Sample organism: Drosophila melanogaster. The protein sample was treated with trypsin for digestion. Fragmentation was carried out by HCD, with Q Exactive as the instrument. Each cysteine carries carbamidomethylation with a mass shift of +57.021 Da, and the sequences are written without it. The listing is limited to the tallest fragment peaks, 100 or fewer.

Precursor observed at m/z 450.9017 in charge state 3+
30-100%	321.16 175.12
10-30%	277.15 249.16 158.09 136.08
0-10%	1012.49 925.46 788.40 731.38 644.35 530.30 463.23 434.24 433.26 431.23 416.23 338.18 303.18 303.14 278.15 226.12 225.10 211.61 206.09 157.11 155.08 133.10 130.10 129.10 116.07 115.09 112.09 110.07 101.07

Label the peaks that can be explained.
175.12 y1 +R | 303.18 y2 +Q | 431.23 y3 +Q | 530.30 y4 +V | 644.35 y5 +N | 731.38 y6 +S | 788.40 y7 +G | 925.46 y8 +H | 463.23 y8^2+ | 1012.49 y9 +S | 157.11 y1-18 | 158.09 y1-17 | 225.10 internal SH | 226.12 internal PQ | 101.07 imm(Q) | 110.07 imm(H) | 112.09 imm(R-17)

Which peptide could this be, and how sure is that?
- LPQSHGSNVQQR	99%

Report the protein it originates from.
Endoribonuclease Dcr-2 (Dcr-2, A1ZAW0), residues 855 to 866; number of other genes with the same peptide: 1.

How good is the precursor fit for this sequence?
We calculate m/z 450.9006, so the error is +2.4 ppm.